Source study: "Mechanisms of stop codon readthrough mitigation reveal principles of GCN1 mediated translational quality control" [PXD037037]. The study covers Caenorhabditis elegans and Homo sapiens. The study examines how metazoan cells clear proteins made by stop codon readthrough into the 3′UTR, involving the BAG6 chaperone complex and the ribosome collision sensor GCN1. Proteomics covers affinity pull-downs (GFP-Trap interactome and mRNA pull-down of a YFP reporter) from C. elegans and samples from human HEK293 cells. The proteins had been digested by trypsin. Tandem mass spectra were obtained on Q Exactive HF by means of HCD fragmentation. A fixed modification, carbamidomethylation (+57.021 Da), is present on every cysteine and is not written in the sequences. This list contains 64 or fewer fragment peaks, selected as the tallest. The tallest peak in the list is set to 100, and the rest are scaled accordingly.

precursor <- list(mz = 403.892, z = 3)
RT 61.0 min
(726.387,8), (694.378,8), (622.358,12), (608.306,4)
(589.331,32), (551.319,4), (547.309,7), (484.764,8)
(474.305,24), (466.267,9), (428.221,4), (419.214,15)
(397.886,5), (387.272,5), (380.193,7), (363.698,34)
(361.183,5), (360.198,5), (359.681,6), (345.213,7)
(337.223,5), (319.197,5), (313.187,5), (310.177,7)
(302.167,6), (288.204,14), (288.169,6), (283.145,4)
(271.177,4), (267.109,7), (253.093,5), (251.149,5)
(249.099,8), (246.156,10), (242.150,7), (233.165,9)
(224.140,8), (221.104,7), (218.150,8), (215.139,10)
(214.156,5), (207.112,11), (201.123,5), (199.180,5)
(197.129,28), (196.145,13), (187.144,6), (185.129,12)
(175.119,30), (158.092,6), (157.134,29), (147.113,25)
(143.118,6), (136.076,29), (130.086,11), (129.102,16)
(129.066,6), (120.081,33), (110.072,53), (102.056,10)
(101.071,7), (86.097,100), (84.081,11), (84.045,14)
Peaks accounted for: 86.097 (immonium L/I); 110.072 (immonium H); 363.698 (y6²⁺); 589.331 (y5); 175.119 (y1); 474.305 (y4); 419.214 (y7-H2O²⁺); 84.045 (immonium E-H2O); 288.204 (y2); 102.056 (immonium E); 466.267 (b4-H2O); 726.387 (y6); 249.099 (int EH-H2O); 484.764 (y8²⁺); 224.140 (b2-H2O); 267.109 (int EH); 101.071 (a1); 380.193 (int LEH); 242.150 (b2); 302.167 (b5-H2O²⁺); 158.092 (y1-NH3); 359.681 (b6-H2O²⁺); 387.272 (y3); 214.156 (a2); 253.093 (int HD); 397.886 (parent-H2O³⁺); 337.223 (b3-H2O); 428.221 (y7²⁺); 271.177 (y2-NH3)
Hits:
1. QLLEHDSVLR - high, 99%
Modified residues: none | Elemental formula: C52H88N16O17 | Share of listed intensity explained: 55% | Cleavages seen: 8 of 9 | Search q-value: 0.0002 | Protein match: DUF4476 domain-containing protein (CELE_R148.3, Q8ITY8) | Location: 898-907 | Taxon: Caenorhabditis elegans | Observed mass: 1208.654 Da | Stretches of unproven order: Q1-L2